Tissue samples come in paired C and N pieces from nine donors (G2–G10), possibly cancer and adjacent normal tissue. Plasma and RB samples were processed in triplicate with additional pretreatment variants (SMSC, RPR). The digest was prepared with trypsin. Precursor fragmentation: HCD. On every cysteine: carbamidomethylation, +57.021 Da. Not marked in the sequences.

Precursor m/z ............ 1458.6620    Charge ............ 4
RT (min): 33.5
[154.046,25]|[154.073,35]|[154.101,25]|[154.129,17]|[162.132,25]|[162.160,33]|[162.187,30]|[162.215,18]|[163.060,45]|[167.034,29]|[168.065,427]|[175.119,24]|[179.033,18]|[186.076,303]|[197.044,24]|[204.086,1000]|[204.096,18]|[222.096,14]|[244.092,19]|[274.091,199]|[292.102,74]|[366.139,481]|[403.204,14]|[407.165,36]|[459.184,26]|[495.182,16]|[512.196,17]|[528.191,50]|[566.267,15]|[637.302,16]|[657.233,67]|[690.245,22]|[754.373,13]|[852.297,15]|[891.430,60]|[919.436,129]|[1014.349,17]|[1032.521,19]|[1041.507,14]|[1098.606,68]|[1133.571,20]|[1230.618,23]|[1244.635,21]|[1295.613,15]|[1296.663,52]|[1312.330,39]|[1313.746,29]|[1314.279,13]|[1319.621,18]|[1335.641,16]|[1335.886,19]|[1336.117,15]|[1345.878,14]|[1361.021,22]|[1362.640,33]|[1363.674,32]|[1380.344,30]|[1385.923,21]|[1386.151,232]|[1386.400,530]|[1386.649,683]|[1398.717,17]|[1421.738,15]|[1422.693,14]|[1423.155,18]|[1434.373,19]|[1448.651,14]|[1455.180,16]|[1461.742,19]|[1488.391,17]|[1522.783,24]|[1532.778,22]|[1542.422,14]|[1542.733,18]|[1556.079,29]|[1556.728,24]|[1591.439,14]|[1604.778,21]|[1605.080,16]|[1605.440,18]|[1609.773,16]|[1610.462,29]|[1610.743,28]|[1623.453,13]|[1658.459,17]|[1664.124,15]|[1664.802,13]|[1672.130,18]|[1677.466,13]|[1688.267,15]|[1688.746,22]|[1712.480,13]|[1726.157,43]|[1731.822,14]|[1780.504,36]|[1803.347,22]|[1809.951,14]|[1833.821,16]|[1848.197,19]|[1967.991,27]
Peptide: none found
Observed mass: 5830.619 Da